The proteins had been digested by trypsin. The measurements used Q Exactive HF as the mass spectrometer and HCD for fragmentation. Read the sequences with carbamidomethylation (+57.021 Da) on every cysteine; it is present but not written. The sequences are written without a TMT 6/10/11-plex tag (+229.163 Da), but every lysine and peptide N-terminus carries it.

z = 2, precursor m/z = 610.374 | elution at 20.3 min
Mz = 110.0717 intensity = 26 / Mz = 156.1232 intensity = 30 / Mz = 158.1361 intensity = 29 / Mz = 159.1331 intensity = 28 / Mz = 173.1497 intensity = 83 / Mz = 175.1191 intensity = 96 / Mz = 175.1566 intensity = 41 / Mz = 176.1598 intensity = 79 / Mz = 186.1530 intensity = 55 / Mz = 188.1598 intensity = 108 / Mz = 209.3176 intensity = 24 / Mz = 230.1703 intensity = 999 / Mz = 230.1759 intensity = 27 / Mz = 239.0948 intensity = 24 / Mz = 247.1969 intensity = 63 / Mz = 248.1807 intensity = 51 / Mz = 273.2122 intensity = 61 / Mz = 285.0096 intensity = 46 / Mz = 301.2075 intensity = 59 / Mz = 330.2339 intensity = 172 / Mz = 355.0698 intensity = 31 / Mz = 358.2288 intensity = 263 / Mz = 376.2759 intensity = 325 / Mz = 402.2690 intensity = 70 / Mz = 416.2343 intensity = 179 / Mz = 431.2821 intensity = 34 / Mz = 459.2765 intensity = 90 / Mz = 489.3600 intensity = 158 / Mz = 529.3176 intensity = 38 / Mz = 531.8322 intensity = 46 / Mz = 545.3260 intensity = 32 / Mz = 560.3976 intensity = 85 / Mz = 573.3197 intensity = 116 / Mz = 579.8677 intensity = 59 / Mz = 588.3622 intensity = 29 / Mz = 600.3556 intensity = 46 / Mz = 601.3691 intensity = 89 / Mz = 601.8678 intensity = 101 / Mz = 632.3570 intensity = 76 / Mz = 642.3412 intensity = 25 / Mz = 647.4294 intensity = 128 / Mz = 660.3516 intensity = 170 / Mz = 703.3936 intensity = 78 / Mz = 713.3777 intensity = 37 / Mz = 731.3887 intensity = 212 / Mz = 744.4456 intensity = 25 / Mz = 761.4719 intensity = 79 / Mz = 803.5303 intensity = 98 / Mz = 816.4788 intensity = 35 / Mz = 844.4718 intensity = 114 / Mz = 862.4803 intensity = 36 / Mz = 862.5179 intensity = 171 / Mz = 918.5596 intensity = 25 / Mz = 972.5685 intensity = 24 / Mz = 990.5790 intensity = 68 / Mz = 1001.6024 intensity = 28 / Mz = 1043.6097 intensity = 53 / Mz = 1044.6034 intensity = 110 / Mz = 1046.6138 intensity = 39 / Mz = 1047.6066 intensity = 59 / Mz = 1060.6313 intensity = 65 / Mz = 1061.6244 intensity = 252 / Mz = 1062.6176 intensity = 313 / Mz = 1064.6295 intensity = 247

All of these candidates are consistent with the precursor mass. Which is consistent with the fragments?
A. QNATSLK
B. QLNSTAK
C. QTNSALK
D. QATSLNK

C
Number of matched b and y ions: 6 for A, 4 for B, 12 for C and 4 for D.

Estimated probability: 99%
Peak labels: whole tag = 230.1703; a(1) = 330.2339; b(1) = 358.2288; y(1) = 376.2759; a(2) = 431.2821; b(2) = 459.2765; y(2) = 489.3600; a(3) = 545.3260; y(3) = 560.3976; b(3) = 573.3197; prec-H2O^2 = 601.3691; prec-H2O^2 iso1 = 601.8678; a(4) = 632.3570; b(4)-H2O = 642.3412; y(4) = 647.4294; b(4) = 660.3516; a(5) = 703.3936; b(5)-H2O = 713.3777; b(5) = 731.3887; y(5)-NH3 = 744.4456; y(5) = 761.4719; a(6) = 816.4788; b(6) = 844.4718; y(6) = 862.5179